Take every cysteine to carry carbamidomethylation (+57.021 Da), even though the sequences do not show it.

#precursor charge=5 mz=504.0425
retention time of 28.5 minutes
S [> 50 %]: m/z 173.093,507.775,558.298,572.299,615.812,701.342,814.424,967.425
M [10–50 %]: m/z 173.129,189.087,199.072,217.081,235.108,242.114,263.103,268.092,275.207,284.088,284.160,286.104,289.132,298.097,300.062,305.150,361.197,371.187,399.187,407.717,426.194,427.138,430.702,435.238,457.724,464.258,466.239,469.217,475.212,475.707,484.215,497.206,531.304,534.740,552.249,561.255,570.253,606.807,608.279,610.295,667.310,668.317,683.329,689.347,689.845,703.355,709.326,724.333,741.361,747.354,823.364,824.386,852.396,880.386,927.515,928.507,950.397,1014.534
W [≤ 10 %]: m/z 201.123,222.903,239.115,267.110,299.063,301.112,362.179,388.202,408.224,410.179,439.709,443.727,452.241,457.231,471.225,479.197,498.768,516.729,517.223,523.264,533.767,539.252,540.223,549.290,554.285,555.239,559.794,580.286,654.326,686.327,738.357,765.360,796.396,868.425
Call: ATSGNTHLGGQDFDTSLLEHCKK
Match probability: 99%
Mass error: -0.0 ppm
Bond coverage: 11 of 22
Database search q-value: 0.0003
Precursor neutral mass: 2515.176 Da
What each peak is: 275.207 -> y2+; 435.238 -> y3+; 572.299 -> y4+; 701.342 -> y5+; 814.424 -> y6+; 407.717 -> y6++; 927.515 -> y7+; 464.258 -> y7++; 1014.534 -> y8+; 507.775 -> y8++; 558.298 -> y9++; 615.812 -> y10++; 689.347 -> y11++; 173.093 -> b2+; 570.253 -> b12++; 554.285 -> y4-H2O+; 683.329 -> y5-H2O+; 498.768 -> y8-H2O++; 549.290 -> y9-H2O++; 606.807 -> y10-H2O++; 242.114 -> b3-H2O+; 765.360 -> b8-NH3+; 439.709 -> b10-H2O++; 561.255 -> b12-H2O++; 173.129 -> SL-CO internal; 189.087 -> TS internal; 199.072 -> DT-H2O internal; 201.123 -> SL internal; 217.081 -> DT internal; 235.108 -> DF-CO internal; 239.115 -> TH internal; 263.103 -> DF internal; 267.110 -> EH internal; 289.132 -> CK internal; 298.097 -> HC internal; 301.112 -> GQD internal; 410.179 -> GNTH internal; 426.194 -> HCK internal; 427.138 -> EHC internal; 466.239 -> NTHL internal; 540.223 -> LEHC internal; 555.239 -> EHCK internal; 689.845 -> y11++ M+1

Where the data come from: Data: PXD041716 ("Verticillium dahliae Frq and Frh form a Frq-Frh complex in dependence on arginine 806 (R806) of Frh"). This sample is of Verticillium dahliae JR2 origin. Sample details: strain: JR2; material: mycelium; medium: simulated xylem medium (liquid); time: 2 days. The proteins were cleaved with trypsin. The mass spectrometer used was Q Exactive HF, with HCD as the fragmentation method.